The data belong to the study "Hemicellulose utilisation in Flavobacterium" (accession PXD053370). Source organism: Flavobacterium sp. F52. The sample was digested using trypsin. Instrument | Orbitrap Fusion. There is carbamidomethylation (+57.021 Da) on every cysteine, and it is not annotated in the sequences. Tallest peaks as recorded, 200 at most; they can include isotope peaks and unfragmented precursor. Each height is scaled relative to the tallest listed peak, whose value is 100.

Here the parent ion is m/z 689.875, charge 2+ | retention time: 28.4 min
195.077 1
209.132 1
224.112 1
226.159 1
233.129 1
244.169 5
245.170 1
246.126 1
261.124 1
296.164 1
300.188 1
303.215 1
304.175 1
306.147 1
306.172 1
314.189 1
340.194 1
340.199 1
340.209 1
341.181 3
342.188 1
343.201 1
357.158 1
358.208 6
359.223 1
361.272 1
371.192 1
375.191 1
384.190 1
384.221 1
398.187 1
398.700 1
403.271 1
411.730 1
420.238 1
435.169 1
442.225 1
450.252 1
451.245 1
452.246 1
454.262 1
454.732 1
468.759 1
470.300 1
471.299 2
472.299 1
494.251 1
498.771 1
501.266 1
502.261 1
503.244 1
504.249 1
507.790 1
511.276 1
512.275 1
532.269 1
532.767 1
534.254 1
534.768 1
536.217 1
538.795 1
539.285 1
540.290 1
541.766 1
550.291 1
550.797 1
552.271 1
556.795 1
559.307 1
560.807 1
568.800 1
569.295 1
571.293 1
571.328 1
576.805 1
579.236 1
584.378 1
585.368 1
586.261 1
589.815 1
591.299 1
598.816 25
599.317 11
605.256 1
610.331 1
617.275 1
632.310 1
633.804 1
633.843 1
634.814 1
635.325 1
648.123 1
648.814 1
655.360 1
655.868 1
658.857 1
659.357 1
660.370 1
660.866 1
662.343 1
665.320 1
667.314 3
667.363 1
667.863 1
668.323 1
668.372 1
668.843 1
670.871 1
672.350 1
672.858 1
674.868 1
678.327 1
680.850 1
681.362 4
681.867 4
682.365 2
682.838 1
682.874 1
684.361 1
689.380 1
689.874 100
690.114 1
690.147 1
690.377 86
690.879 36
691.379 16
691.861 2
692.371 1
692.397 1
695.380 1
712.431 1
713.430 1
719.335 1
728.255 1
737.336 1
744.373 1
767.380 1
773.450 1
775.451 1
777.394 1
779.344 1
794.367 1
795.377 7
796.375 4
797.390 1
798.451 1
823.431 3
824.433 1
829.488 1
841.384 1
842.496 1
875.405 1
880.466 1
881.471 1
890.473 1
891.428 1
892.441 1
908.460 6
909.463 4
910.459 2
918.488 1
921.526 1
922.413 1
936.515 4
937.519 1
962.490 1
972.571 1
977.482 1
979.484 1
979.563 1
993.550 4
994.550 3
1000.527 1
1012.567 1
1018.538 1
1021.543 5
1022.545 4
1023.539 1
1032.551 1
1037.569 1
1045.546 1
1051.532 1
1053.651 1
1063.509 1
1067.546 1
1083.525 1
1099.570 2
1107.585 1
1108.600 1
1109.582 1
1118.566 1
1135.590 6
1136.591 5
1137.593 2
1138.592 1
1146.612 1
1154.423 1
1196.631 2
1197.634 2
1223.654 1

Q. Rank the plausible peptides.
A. RFFSEQLINPK
P(correct): 99%

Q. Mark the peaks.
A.
244.169 y2
358.208 y3
471.299 y4
584.378 y5
712.431 y6
304.175 b2
451.245 b3
667.314 b5
795.377 b6
398.187 b6^2
908.460 b7
454.732 b7^2
1021.543 b8
511.276 b8^2
1135.590 b9
340.199 y3-H2O
341.181 y3-NH3
454.262 y4-NH3
891.428 b7-NH3
502.261 b8-H2O^2
1118.566 b9-NH3
767.380 a6
880.466 a7
993.550 a8
1107.585 a9
681.362 p-NH3^2
689.874 p^2
371.192 internal EQL
342.188 y3-NH3 iso1
472.299 y4 iso1
668.323 b5 iso1
681.867 p-NH3^2 iso1
682.365 p-NH3^2 iso2
690.377 p^2 iso1
690.879 p^2 iso2
691.379 p^2 iso3
713.430 y6 iso1
796.375 b6 iso1
881.471 a7 iso1
909.463 b7 iso1
910.459 b7 iso2
994.550 a8 iso1
1022.545 b8 iso1
1023.539 b8 iso2
1136.591 b9 iso1
1137.593 b9 iso2
1138.592 b9 iso3

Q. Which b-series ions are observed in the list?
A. b2, b3, b5, b6, b7, b8 and b9.